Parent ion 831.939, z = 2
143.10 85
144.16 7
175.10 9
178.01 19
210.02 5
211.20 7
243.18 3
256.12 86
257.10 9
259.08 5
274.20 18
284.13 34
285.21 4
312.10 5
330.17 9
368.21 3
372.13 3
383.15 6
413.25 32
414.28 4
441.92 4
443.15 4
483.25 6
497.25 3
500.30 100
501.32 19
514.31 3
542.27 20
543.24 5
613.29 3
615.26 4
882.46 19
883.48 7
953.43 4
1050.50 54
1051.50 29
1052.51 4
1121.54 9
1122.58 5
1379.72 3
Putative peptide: (cam)-IIEEAPAPGIDPEVR
Confidence: medium, 70%
Could also be: another sequence or form (very low, 30%)
Measured neutral mass: 1661.863 Da
Identified fragments:
500.30	y4
256.12	a2 or y2-18
143.10	a1
1050.50	y10
284.13	b2
413.25	b3
1051.50	y10 13C
542.27	b4
882.46	y8
501.32	y4 13C
274.20	y2
175.10	y1
1121.54	y11
883.48	y8 13C
483.25	y4-17
543.24	b4 13C
1122.58	y11 13C
441.92	y8^2
953.43	y9
615.26	y5
414.28	b3 13C
613.29	b5
514.31	a4
1379.72	y13

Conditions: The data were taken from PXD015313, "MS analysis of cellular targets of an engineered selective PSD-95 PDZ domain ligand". The analysed material came from Rattus norvegicus. The study engineers a paralog-selective ligand for the PDZ domains of PSD-95 by fusing a phage-display-selected fibronectin domain (Xph20) to a PDZ-binding motif (ETWV). Biotinylated Xph20-ETWV, a naive-scaffold fusion (Xph0-ETWV) and a non-binding control (mScarlet-I) were used as baits in pull-downs from rat brain lysate, in triplicate, and bound proteins were identified by LC-MS/MS. Recorded for this sample: strain: Sprague-Dawley; material: brain lysate pull-down; extract: streptavidin pull-down, in-gel tryptic digest. The sample was digested using trypsin. Fragment spectra were generated by HCD and measured on Orbitrap Fusion Lumos. The fragment scans are low resolution (about ±0.5 m/z).